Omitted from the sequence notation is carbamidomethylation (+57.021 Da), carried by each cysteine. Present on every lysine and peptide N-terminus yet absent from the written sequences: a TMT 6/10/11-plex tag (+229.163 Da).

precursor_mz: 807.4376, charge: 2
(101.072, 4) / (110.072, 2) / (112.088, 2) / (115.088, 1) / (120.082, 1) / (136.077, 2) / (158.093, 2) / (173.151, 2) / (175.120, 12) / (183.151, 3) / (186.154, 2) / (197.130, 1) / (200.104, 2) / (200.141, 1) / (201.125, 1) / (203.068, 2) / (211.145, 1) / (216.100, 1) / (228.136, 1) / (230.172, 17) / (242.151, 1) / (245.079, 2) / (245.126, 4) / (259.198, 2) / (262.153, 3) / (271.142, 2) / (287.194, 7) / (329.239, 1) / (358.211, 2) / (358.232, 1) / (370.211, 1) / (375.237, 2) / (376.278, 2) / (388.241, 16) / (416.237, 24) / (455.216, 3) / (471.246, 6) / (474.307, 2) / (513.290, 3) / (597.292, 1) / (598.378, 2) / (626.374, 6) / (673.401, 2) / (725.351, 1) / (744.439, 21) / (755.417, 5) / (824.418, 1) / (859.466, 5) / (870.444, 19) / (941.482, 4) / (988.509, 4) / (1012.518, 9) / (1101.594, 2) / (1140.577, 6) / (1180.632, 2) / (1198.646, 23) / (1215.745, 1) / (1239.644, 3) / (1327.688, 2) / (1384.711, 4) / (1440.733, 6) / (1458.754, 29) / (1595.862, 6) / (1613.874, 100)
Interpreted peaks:
101.07 Imm-Q
112.09 Imm-R-NH3
158.09 y1-NH3
175.12 y1
183.15 PI-CO internal
200.10 AQ internal
200.14 QV-CO internal
201.13 IS internal
211.15 PI internal
228.14 QV internal
230.17 whole tag
245.08 ED internal
245.13 y2-NH3
259.20 a1
262.15 y2
271.14 AAQ internal
287.19 b1
358.21 y3-NH3
370.21 AAQV internal
375.24 y3
388.24 a2
416.24 b2
455.22 PIED internal
474.31 y4
513.29 b3
597.29 PIEDAA internal
598.38 a4
626.37 b4
673.40 y6
744.44 y7
755.42 b5
859.47 y8
870.44 b6
941.48 b7
988.51 y9
1012.52 b8
1101.59 y10
1140.58 b9
1180.63 y11-H2O
1198.65 y11
1239.64 b10
1327.69 y12
1613.87 parent
Call: GEPIEDAAQVISR, confident
Modifications: only the fixed ones
Formula: C66[13C]4H117N18[15N]O24
Mass error: -1.0 ppm
Explained intensity: 82%
Backbone bonds with an ion: 12 of 12
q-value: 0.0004
Taxon: Cupriavidus necator
Observed mass: 1612.861 Da
Order not shown by the fragments: none

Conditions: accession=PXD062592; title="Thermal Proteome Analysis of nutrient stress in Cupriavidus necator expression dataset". The sample was taken from Cupriavidus necator H16. Recorded for this sample: strain: H16; material: cells. Proteolysis: trypsin. Instrument for these spectra: Q Exactive. These are deconvoluted peaks, so an ion of higher charge, the precursor included, can appear at its 1+ m/z.